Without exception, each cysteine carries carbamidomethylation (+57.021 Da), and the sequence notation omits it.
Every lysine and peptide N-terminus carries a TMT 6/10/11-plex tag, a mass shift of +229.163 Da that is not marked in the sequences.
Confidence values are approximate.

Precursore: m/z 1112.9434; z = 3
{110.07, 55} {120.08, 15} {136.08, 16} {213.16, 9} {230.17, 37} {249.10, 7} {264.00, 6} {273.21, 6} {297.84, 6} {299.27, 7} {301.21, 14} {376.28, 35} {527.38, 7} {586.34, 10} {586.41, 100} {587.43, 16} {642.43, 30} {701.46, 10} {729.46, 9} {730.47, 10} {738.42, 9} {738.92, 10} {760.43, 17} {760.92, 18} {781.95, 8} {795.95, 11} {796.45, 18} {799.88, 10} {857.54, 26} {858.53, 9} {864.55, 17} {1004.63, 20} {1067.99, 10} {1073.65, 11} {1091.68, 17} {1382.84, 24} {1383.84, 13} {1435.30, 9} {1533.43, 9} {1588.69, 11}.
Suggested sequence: ALLDSQFSYQHAIEESVVLIYDPIK [near certain, 99%]
Monoisotopic mass: 3335.8059 Da
Error: +0.7 ppm
Share of listed intensity explained: 70%
Backbone bonds with an ion: 14 of 24
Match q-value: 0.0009
Taxon: Mus musculus
Residues whose order the peaks leave open: Y9-Q10, I13-I20, P23-I24
Peaks accounted for: y1 (376.28) | y3 (586.41) | y4 (701.46) | y5 (864.55) | b1 (301.21) | b3 (527.38) | b4 (642.43) | b5 (729.46) | b6 (857.54) | b7 (1004.63) | b8 (1091.68) | b10 (1382.84) | b11(2+) (760.43) | b12(2+) (795.95) | a1 (273.21) | b8-H2O or y7-NH3 (1073.65) | immonium H (110.07) | immonium F (120.08) | immonium Y (136.08) | y3 13C (587.43) | b6 13C (858.53) | b10 13C (1383.84)

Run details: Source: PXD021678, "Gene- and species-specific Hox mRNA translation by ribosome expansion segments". Organism(s): Mus musculus. Sample conditions: strain: FVB; material: embryo lysate; time: embryonic day 11.5; extract: 4xS1m aptamer RNA pulldown, RNase A eluate. Digested with trypsin. The mass spectrometer used was LTQ Orbitrap Elite, with HCD as the fragmentation method. Low-resolution MS/MS; allow 0.5 m/z on fragment masses.